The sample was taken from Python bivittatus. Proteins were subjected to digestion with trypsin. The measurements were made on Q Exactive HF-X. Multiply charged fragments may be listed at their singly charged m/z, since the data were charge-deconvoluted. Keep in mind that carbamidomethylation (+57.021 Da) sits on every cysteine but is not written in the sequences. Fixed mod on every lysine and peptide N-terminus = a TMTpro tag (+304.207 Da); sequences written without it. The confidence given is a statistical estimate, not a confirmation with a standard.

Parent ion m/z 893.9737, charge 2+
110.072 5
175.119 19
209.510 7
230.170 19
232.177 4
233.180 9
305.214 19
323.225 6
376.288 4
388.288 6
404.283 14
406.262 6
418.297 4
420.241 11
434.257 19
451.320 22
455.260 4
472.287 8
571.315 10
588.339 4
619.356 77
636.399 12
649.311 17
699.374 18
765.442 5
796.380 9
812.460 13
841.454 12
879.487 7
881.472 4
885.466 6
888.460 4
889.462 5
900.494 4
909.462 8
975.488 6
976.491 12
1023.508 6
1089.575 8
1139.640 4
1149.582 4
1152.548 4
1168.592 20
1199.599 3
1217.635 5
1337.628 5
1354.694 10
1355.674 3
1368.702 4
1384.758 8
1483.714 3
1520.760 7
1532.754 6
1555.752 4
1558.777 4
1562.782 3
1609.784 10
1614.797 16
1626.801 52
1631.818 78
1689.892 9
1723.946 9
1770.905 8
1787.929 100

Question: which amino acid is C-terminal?
Arginine, R.

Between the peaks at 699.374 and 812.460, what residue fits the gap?
gap=113.086; residue=leucine or isoleucine (L/I); residue mass=113.084

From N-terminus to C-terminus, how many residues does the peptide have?
Residues: 13.

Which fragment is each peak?
y1 +R 175.119, y4 +PSL 472.287, y5 +F 619.356, y8 +PGD 888.460, y9 +S 975.488, b1 +E 434.257, b2 +H 571.315, b3 +Q 699.374, b4 +I 812.460, b8 1168.592, y4-NH3 455.260, y11-NH3 1199.599, b5-H2O 881.472, a1 406.262, p-NH3²⁺ 885.466, imm(H) 110.072, tag ion 305.214

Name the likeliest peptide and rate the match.
EHQISPGDFPSLR
Assignment confidence: almost certain
Lower-ranked matches: n/a

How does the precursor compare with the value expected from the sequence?
Error in ppm: -0.3 (calculated m/z 893.9740).

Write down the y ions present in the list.
y1, y4, y5, y8 and y9.

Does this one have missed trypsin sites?
Missed cleavages: none.